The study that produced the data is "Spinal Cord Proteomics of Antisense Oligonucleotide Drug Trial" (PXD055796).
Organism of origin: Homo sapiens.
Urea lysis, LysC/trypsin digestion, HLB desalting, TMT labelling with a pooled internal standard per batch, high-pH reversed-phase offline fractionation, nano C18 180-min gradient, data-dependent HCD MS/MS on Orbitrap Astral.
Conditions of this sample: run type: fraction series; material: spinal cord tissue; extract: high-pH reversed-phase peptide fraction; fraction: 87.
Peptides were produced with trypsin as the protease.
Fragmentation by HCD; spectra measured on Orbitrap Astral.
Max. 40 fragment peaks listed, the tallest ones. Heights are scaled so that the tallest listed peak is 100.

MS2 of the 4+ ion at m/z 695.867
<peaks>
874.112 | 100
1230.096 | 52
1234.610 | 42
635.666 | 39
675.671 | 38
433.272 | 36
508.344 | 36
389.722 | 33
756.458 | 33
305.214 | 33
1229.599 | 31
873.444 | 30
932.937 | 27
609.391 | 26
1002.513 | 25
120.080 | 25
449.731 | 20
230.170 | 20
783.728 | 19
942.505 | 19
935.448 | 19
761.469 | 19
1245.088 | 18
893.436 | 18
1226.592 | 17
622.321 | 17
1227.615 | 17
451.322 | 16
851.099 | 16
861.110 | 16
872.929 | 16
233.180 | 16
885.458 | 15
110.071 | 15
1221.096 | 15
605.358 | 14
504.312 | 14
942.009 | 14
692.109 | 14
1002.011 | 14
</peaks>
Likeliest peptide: [TMTpro]-QATVGDINTERPGMLDFTGK[TMTpro] with a sodium ion in place of a proton (+21.982 Da); the site is not settled
ID confidence: 0.40
Other candidates: n/a
Neutral mass: 2779.439 Da
Fragment ions:
  120.080 F immonium
  305.214 cleaved tag
  433.272 b1
  451.322 y1
  504.312 b2
  508.344 y2
  605.358 b3
  609.391 y3
  756.458 y4
  885.458 y13^2+
  942.009 y14^2+
  942.505 y14^2+ isotope
  1002.011 y15-17^2+
  1002.513 y15-17^2+ isotope